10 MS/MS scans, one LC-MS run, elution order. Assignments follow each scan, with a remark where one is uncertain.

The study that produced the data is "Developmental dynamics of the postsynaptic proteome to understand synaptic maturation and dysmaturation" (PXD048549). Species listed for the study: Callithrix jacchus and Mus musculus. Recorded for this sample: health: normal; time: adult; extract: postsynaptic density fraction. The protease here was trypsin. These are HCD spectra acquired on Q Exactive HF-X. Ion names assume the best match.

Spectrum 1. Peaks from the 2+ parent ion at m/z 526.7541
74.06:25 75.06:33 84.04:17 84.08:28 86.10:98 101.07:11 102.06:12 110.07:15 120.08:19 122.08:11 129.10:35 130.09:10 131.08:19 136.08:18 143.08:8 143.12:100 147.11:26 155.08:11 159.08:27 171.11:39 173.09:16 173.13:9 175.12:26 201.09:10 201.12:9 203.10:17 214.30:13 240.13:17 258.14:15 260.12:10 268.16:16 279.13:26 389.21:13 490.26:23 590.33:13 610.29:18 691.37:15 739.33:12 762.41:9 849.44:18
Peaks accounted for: 175.12 [y1 +R], 610.29 [y5], 739.33 [y6 +E], 201.09 [b2 +EA], 102.06 [a1], 173.09 [a2], 84.04 [immonium E-H2O], 86.10 [immonium L/I], 101.07 [immonium Q], 136.08 [immonium Y]
Top hit: EAIEYQGSR
Probability: 98%
Chemical formula: C44H69N13O17 | From protein: Proline rich transmembrane protein 2 (PRRT2, F7BIC3)

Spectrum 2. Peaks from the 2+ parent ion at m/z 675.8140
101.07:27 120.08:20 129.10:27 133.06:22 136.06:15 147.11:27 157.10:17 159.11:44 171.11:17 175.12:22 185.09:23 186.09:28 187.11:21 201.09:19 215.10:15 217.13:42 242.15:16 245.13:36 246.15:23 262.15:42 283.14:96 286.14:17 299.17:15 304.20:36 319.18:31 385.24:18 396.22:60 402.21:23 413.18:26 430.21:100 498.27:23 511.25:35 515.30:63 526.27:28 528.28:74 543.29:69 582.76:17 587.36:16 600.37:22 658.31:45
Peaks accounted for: 175.12 [y1 +R], 262.15 [y2 +S], 582.76 [y10++], 187.11 [b2 +SV], 245.13 [y2-NH3], 159.11 [a2]
Top hit: SVPSEM[Oxidation]VVEDSR
Probability: 90%
Chemical formula: C54H91N15O23S | From protein: Microtubule-associated protein (MAP2, A0A2R8P7U8)

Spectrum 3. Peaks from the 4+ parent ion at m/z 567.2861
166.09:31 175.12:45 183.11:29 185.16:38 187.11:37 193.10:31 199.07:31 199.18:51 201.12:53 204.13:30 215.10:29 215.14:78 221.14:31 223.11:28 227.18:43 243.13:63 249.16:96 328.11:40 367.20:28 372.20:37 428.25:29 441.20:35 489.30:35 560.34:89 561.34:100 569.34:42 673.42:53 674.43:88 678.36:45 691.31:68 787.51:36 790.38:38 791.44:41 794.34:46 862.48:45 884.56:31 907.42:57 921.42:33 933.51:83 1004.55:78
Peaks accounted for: 175.12 [y1 +R], 678.36 [y5], 791.44 [y6 +I], 862.48 [y7 +A], 249.16 [a2], 328.11 [PDD internal]
Top hit: YLIDVEGMRPDDAIELFNR
Probability: 90%
Chemical formula: C100H156N26O32S | From protein: RNA/RNP complex-1-interacting phosphatase (DUSP11, A0A2R8M5M4)

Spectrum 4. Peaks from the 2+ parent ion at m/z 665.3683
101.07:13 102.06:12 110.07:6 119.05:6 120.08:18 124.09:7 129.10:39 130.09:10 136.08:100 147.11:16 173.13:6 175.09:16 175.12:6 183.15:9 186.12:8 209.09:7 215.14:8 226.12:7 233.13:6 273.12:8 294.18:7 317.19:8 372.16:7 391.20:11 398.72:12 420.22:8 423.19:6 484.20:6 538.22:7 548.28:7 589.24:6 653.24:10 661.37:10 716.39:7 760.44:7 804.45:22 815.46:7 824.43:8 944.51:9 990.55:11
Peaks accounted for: 147.11 [y1 +K], 804.45 [y7], 990.55 [y9 +SV], 129.10 [y1-H2O], 130.09 [y1-NH3], 209.09 [b2-H2O], 102.06 [a1], 101.07 [immonium Q]
Top hit: EPISVSSEQILK
Probability: 90%
Chemical formula: C58H100N14O21 | From protein: Carbonic anhydrase (CA2, A0A8J8XAH1)

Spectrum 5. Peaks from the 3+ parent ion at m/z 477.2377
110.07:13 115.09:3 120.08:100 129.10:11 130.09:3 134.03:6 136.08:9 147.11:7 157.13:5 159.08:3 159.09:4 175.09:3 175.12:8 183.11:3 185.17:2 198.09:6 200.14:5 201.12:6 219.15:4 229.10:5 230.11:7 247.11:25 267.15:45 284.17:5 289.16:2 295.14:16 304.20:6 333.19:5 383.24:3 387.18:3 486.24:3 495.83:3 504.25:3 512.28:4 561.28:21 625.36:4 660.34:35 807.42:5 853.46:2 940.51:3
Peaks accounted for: 147.11 [y1 +K], 284.17 [y2 +H], 383.24 [y3 +V], 512.28 [y4 +E], 625.36 [y5 +L], 853.46 [y7 +DL], 940.51 [y8 +S], 129.10 [y1-H2O], 130.09 [y1-NH3], 267.15 [y2-NH3], 134.03 [a1], 247.11 [a2], 110.07 [immonium H]
Top hit: C[Carboxymethyl]LGSASDLLEVHK
Probability: 99%
Chemical formula: C60H100N16O22S

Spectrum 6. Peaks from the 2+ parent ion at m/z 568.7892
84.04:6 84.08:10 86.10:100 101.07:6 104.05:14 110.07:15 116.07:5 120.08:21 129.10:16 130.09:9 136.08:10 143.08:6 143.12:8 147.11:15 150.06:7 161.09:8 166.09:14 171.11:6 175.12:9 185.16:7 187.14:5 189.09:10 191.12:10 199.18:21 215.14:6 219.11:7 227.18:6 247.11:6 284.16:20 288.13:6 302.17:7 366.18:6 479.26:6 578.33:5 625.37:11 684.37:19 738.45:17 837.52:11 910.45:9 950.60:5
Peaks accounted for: 175.12 [y1 +R], 684.37 [y6], 219.11 [b2 +AF], 288.13 [b3-H2O], 191.12 [a2], 84.04 [immonium E-H2O], 120.08 [immonium F]
Top hit: AFSFPVSPER
Probability: 90%
Chemical formula: C53H77N13O15

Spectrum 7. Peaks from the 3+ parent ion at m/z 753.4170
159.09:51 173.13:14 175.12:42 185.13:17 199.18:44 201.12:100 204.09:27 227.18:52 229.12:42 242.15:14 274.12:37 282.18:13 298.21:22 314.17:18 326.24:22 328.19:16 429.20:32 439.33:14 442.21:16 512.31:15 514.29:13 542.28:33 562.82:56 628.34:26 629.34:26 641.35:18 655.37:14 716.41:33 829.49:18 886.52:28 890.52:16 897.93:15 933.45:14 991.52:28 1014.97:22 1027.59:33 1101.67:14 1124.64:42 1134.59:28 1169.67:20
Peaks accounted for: 175.12 [y1 +R], 716.41 [y7], 829.49 [y8 +L], 1027.59 [y10 +PT], 514.29 [y10++], 1124.64 [y11 +P], 562.82 [y11++], 227.18 [b2 +LL], 890.52 [b8], 1134.59 [b10 +PM[Oxidation]], 199.18 [a2]
Top hit: LLIQVGHEPM[Oxidation]PPTLGTNVLGR
Probability: 90%
Chemical formula: C100H168N28O29S

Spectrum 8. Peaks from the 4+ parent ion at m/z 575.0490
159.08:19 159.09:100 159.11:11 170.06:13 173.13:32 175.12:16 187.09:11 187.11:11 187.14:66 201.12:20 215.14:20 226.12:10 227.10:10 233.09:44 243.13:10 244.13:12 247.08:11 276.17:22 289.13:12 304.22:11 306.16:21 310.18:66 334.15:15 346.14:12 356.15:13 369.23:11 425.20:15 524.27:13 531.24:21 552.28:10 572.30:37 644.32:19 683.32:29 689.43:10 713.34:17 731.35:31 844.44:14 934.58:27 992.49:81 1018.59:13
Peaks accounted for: 310.18 [y2 +YK], 425.20 [y3 +D], 524.27 [y4 +V], 992.49 [y8], 159.08 [b2 +SA], 531.24 [b5 +DKE], 644.32 [b6 +I], 731.35 [b7 +S], 844.44 [b8 +L], 552.28 [y9-NH3++], 713.34 [b7-H2O], 173.13 [IS-CO internal], 201.12 [IS internal], 215.14 [EI-CO internal], 227.10 [PE internal], 243.13 [EI internal], 276.17 [FK internal], 306.16 [WF-CO internal], 334.15 [WF internal], 356.15 [PEE internal], 683.32 [PEELVD internal], 159.09 [immonium W]
Top hit: SADKEISLWFKPEELVDYK
Probability: 99%
Chemical formula: C107H161N23O33

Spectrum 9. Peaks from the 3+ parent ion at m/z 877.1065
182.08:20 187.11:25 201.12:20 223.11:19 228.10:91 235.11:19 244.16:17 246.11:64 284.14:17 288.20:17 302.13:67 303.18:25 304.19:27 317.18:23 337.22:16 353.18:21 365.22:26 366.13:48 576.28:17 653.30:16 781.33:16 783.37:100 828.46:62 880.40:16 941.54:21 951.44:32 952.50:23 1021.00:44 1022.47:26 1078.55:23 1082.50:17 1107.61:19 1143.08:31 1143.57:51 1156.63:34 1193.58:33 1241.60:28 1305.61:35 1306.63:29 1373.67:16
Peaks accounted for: 783.37 [y7], 1143.08 [y20++], 246.11 [b3 +SSA], 228.10 [b3-H2O], 365.22 [AVPP internal]
Top hit: SSAVPPGLPVYLDLC[Carboxymethyl]YIPNHSNSK
Probability: 60%
Could also be: something unlisted (40%)

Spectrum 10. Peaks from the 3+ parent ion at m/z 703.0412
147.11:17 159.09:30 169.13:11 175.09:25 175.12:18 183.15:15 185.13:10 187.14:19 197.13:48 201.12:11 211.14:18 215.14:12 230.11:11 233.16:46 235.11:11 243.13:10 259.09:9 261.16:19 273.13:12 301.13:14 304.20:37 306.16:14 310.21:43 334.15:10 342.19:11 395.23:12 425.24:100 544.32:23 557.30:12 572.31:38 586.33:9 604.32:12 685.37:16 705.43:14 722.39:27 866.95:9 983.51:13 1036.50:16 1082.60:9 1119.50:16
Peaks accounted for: 147.11 [y1 +K], 557.30 [y5], 983.51 [y9], 1082.60 [y10 +V], 866.95 [y15++], 261.16 [b2 +LF], 233.16 [a2], 159.09 [immonium W]
Top hit: LFNWIVDHVNQALHSSVK
Probability: 90%
Chemical formula: C97H147N27O26 | From protein: Unconventional myosin-Va (MYO5A, A0A8I3WWH3)